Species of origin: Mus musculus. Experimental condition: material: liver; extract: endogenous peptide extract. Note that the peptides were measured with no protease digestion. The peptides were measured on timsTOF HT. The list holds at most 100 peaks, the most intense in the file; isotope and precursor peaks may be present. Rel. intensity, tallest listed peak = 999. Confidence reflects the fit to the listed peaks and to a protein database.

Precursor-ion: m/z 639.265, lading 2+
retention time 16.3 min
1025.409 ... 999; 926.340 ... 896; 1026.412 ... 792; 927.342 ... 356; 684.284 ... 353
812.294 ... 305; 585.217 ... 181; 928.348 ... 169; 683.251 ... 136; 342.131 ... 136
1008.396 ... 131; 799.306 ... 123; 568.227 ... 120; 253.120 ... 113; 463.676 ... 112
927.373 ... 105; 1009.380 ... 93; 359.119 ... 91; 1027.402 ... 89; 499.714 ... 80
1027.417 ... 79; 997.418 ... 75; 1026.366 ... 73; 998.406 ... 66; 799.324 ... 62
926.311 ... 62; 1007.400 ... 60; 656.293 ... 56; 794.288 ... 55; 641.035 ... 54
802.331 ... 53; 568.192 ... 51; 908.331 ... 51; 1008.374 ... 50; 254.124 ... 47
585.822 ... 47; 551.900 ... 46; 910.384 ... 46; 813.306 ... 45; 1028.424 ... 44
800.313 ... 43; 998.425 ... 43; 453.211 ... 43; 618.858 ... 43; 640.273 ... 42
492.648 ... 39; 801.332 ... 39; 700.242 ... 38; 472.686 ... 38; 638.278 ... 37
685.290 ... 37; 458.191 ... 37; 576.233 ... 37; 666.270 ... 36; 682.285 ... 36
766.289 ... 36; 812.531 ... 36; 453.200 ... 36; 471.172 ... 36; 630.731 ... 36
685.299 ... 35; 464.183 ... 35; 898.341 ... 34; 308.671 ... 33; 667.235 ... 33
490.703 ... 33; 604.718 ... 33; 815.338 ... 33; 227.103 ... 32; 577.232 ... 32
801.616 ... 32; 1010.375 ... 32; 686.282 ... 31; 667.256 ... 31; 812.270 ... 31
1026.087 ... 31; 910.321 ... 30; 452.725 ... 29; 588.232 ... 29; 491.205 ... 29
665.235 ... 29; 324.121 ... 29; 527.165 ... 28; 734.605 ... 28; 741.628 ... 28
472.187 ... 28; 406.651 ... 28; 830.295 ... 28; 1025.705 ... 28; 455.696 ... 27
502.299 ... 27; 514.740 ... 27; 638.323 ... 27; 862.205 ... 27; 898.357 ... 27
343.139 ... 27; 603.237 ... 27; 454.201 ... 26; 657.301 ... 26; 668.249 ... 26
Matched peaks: 253.120 (y2), 342.131 (b3), 568.227 (b5), 683.251 (b6), 812.294 (b7), 926.340 (b8), 1025.409 (b9), 324.121 (b3-H2O), 665.235 (b6-H2O), 794.288 (b7-H2O), 908.331 (b8-H2O), 1007.400 (b9-H2O), 1008.374 (b9-NH3), 898.341 (a8), 997.418 (a9), 227.103 (internal PE), 359.119 (internal DEN), 453.200 (internal PEPE), 458.191 (internal DENV), 471.172 (internal EPED), 585.217 (internal PEDEN), 684.284 (internal PEDENV), 254.124 (y2 isotope), 685.290 (internal PEDENV isotope), 927.342 (b8 isotope), 928.348 (b8 2nd isotope), 998.425 (a9 isotope)
Proposed peptide: DPEPEDENVYA
Reliability: near certain
Alternatives: none found
Elemental formula: C54H76N12O24
Calculated monoisotopic mass: 1276.5095 Da
Cleavages seen: 6 of 10
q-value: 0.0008
From protein: NADH dehydrogenase [ubiquinone] 1 beta subcomplex subunit 11, mitochondrial (Ndufb11, O09111)
Position in protein: 56-66
Protein's organism: Mus musculus
Neutral mass: 1276.515 Da
Residues whose order the peaks leave open: D1-E3, P4-E5, Y10-A11